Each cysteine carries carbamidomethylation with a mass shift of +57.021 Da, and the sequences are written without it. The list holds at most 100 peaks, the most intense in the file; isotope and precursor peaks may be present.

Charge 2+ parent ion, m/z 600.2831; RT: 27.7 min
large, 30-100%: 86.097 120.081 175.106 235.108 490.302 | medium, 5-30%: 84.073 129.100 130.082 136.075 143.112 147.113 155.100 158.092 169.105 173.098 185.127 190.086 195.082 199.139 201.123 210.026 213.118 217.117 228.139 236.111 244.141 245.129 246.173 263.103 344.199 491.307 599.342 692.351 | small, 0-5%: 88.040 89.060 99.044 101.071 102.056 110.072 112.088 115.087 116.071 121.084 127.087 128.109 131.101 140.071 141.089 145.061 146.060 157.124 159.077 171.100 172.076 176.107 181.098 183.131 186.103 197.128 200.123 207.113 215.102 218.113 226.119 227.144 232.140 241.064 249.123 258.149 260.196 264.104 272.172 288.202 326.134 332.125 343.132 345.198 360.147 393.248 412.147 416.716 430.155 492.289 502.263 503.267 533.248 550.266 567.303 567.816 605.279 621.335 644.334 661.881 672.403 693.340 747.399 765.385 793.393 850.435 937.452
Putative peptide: DFSGTSDPFVK (almost certain, 99%)
Mods: none; Molecular formula: C54H78N12O19; Error: +0.9 ppm; Backbone bonds with an ion: 7 of 10; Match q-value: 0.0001; Protein: Synaptotagmin-7 (Syt7, Q9R0N7); Location: 166-176; Precursor neutral mass: 1198.552 Da
Matched peaks: a1 = 88.040; imm(F) = 120.081; imm(F) 13C = 121.084; y1 = 147.113; a2 = 235.108; a2 13C = 236.111; b2 = 263.103; b2 13C = 264.104; b3-H2O = 332.125; internal PFV = 344.199; y3 = 393.248; y8-H2O^2+ = 416.716; y4 = 490.302; y4 13C = 491.307; y6 = 692.351; y7 = 793.393; y8 = 850.435; y9 = 937.452

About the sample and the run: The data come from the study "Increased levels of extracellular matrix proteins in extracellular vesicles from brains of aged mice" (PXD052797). organism=Mus musculus. Sample conditions: strain: C57BL/6J; material: brain extracellular vesicles. Digestion: trypsin. Instrument = Q Exactive HF.